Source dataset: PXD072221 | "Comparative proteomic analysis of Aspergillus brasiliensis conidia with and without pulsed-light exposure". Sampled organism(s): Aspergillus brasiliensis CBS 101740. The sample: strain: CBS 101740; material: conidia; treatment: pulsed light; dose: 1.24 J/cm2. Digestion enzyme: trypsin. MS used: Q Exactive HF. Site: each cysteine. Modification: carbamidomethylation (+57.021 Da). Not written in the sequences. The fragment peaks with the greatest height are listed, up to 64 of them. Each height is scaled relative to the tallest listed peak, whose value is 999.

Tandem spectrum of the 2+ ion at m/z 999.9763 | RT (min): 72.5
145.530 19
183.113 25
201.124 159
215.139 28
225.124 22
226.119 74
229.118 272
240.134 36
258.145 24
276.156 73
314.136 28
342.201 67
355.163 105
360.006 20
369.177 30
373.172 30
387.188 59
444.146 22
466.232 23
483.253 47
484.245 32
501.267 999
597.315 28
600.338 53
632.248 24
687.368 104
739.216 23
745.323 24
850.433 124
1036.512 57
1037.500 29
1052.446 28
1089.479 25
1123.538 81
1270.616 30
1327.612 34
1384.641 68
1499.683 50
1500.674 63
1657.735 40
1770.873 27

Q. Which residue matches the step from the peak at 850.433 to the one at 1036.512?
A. A difference of 186.079 is observed; it matches tryptophan (W), residue mass 186.079.

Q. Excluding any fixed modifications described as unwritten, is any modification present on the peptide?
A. No, none to report.

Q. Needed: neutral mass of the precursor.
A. In daltons, 1997.938, from (m/z − 1.00728) × 2.

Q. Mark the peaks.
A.
y2 276.156
y4 501.267
y5 600.338
y6 687.368
y7 850.433
y8 1036.512
y9 1123.538
y10 1270.616
y11 1327.612
y12 1384.641
y13 1499.683
y15 1657.735
b2 229.118
b3 342.201
y2-H2O 258.145
y3-NH3 387.188
y4-H2O 483.253
y4-NH3 484.245
a2 201.124
internal PQ 226.119
internal PQE 355.163
y13 13C 1500.674

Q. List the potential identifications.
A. VELSADGGFSWYSVPQEK
Chance of being right: 0.99
Next best: none

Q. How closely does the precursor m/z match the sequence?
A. The theoretical m/z is 999.9758, which gives an error of +0.5 ppm.